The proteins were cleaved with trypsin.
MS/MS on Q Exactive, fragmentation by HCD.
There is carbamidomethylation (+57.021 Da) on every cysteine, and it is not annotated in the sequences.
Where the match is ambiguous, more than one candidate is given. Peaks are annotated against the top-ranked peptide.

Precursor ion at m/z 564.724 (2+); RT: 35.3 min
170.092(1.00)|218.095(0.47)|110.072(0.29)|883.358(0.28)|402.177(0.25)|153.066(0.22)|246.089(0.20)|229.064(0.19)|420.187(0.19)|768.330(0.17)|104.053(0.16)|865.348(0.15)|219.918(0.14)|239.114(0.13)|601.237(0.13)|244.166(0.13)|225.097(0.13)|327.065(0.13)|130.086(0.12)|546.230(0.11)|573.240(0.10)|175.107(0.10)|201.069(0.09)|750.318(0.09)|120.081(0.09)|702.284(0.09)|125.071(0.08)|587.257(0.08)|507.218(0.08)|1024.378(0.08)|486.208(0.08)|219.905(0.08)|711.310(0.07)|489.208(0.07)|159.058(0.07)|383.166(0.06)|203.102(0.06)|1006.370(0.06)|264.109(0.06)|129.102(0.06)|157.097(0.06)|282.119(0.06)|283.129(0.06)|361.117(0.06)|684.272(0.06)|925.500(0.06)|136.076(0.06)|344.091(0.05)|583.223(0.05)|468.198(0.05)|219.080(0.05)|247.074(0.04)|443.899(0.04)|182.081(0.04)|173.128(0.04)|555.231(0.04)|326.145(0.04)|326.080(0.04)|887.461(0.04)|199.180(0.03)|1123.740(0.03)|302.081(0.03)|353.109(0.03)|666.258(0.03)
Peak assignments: {"y_1": 182.081, "y_2": 283.129, "y_3": 420.187, "y_4": 507.218, "y_6": 711.310, "y_7": 768.330, "y_8": 883.358, "b_2": 246.089, "b_3": 361.117, "y_3-H2O": 402.177, "y_4-H2O": 489.208, "y_5-H2O": 546.230, "y_7-H2O": 750.318, "y_8-H2O": 865.348, "b_2-NH3": 229.064, "b_3-NH3": 344.091, "a_2": 218.095, "int MD-CO": 219.080, "int SH": 225.097, "int HT": 239.114, "int MD": 247.074, "int GSH-H2O": 264.109, "int GSH": 282.119, "int SHT": 326.145, "int GSHT": 383.166, "imm(M)": 104.053, "imm(H)": 110.072, "imm(F)": 120.081, "imm(Y)": 136.076}
Sequences that fit:
1. NMDGFGSHTY (99%)
Modified residues: none
Molecular formula: C48H65N13O17S
Calculated mass: 1127.4342 Da
Share of listed intensity explained: 51%
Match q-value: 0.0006
Specificity: one end was not made by the enzyme